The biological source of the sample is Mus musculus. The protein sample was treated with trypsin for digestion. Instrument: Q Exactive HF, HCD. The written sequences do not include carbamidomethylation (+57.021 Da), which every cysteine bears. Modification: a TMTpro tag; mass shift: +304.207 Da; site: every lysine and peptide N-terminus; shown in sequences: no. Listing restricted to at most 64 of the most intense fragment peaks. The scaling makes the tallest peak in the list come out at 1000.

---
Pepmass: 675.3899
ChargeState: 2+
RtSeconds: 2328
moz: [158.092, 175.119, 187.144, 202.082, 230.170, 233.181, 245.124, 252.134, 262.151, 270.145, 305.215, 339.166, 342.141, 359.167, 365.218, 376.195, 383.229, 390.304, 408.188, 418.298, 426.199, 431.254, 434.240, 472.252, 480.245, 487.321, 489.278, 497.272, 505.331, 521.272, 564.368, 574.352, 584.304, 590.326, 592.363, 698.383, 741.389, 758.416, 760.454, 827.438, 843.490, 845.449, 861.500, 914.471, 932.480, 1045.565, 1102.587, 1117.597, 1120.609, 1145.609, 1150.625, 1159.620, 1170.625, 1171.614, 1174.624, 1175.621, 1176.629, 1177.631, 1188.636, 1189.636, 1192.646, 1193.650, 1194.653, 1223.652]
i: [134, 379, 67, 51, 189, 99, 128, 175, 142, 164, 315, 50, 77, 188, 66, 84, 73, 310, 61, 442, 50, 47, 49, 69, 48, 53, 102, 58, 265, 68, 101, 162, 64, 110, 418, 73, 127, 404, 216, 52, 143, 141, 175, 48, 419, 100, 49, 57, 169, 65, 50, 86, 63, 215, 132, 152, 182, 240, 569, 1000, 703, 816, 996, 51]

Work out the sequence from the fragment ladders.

The precursor m/z of 675.3899 at charge 2+ translates to a neutral mass of 1348.765 Da.

The y series goes from the C-terminus, and its starting value is water plus a proton (19.018):
y1 175.119: +156.101 = R
y2 262.151: +87.032 = S
y3 376.195: +114.044 = N
y4 489.278: +113.083 = L/I
y5 590.326: +101.048 = T
y7 758.416: +168.090 = a gap that could be A + P
y8 845.449: +87.033 = S
y9 932.480: +87.031 = S
From the final y ion to the full peptide (MH+): 417.29 = L/I with the terminal +304.21

Here is the b series, read from the N-terminus and starting from a proton (1.007):
b1 418.298: +417.291 = L/I with the terminal +304.21
b2 505.331: +87.033 = S
b3 592.363: +87.032 = S
b5 760.454: +168.091 = a gap that could be A + P
b6 861.500: +101.046 = T

That gives LSS[168.091]TLNSR; these steps do not settle the rest. L = Leu or Ile.

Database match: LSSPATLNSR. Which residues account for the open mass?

168.091 = PA (calculated 168.090)
The whole peptide comes to 1348.764 Da, against 1348.765 measured.

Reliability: very high
Peak labels: y1-NH3 (158.09), y1 (175.12), y2-NH3 (245.12), internal PAT-H2O (252.13), y2 (262.15), internal PAT (270.15), whole tag (305.22), y3-NH3 (359.17), y3 (376.20), internal PATL (383.23), a1 (390.30), b1 (418.30), y4-NH3 (472.25), b2-H2O (487.32), y4 (489.28), internal PATLN (497.27), b2 (505.33), a3 (564.37), b3-H2O (574.35), internal PATLNS (584.30), y5 (590.33), b3 (592.36), y7-NH3 (741.39), y7 (758.42), b5 (760.45), y8-H2O (827.44), b6-H2O (843.49), y8 (845.45), b6 (861.50), y9-H2O (914.47), y9 (932.48)